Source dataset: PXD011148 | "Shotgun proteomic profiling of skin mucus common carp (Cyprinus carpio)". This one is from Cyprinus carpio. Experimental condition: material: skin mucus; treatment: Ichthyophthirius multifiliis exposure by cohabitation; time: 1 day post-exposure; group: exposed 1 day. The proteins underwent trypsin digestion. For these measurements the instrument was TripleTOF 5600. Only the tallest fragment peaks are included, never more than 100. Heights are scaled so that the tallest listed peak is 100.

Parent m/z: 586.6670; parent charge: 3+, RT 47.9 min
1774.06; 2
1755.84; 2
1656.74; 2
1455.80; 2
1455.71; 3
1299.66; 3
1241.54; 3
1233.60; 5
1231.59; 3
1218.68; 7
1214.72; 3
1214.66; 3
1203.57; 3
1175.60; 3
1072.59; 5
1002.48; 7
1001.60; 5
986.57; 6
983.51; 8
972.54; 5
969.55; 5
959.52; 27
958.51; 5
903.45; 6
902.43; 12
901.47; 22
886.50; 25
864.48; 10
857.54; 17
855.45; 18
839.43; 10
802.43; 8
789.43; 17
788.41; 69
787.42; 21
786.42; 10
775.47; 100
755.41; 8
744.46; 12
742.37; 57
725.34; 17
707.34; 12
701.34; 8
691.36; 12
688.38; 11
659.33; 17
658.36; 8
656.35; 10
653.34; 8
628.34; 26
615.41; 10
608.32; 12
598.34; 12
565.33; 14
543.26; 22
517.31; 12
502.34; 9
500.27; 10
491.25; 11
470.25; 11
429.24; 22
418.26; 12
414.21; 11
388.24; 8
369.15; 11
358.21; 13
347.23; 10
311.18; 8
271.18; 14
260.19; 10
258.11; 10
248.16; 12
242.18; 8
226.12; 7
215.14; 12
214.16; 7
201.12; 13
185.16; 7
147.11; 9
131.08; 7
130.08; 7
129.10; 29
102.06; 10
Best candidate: KLEEQNIQPIFAVTK [99%]
Mods: none
Formula: C80H132N20O24
Calculated mass: 1756.9723 Da
Mass error: +3.9 ppm
Precursor neutral mass: 1756.979 Da
What each peak is:
- 147.11: y1
- 248.16: y2
- 347.23: y3
- 418.26: y4
- 565.33: y5
- 775.47: y7
- 388.24: y7++
- 242.18: b2
- 500.27: b4
- 742.37: b6
- 855.45: b7
- 983.51: b8
- 129.10: y1-H2O
- 130.08: y1-NH3
- 886.50: y8-NH3
- 725.34: b6-NH3
- 358.21: int PIF